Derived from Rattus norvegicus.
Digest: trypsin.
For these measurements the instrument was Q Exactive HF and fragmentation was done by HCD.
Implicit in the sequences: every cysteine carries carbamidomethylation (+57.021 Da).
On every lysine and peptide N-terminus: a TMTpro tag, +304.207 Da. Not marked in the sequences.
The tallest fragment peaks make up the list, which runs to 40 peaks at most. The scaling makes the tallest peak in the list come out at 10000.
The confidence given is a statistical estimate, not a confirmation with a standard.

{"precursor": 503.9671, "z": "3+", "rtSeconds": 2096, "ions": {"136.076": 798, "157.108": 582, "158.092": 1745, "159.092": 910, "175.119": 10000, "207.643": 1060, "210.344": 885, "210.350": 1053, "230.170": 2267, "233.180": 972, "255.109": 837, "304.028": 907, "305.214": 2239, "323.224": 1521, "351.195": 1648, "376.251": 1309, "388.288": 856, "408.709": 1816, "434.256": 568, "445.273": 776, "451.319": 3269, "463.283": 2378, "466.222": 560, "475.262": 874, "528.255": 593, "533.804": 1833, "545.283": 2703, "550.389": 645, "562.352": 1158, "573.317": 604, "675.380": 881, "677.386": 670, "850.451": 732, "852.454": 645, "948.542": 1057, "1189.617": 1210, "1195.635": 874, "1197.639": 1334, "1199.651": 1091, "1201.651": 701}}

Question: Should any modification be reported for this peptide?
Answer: No, none.

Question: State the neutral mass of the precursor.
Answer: M = (m/z − 1.00728) × 3 = 1508.879 Da.

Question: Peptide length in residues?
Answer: It has 8 residues.

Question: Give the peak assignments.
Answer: 175.119 y(1) +R, 948.542 y(5), 376.251 b(1) +A, 463.283 b(2) +S, 562.352 b(3) +V, 157.108 y(1)-H2O, 158.092 y(1)-NH3, 445.273 b(2)-H2O, 305.214 tag ion

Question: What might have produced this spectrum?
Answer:
* ASVPEKDR [0.98]

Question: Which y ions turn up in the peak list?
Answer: y1 and y5.

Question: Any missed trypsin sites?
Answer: Count: 1. Location: after K6.